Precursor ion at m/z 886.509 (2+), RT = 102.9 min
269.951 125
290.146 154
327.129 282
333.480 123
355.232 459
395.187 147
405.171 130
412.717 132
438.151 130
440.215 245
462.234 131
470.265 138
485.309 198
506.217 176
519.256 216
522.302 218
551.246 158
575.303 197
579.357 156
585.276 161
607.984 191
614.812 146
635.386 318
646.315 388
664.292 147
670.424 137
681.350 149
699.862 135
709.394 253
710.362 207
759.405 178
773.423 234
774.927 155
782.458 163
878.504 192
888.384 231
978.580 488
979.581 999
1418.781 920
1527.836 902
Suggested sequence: LLQPNDIPVFIVTFR 0.99
PTMs: none; Share of listed intensity explained: 36%; Residues whose order the peaks leave open: P4-D6, P8-V9, V12-R15
Annotation: internal-PND (327.129), b3+ (355.232), internal-PNDI (440.215), y4+ (522.302), y5+ (635.386), b6+ (681.350), y12++ (709.394), y13++ (773.423), y6+ (782.458), y8+ (978.580), y13-H2O+ (1527.836)

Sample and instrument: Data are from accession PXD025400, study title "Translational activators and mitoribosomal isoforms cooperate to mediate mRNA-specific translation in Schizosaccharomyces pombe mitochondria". Sample species: Schizosaccharomyces pombe 927. Experimental condition: material: mitochondria; extract: anti-cMyc immunoprecipitate. Proteolytic enzyme: trypsin. The peptides were measured on timsTOF Pro.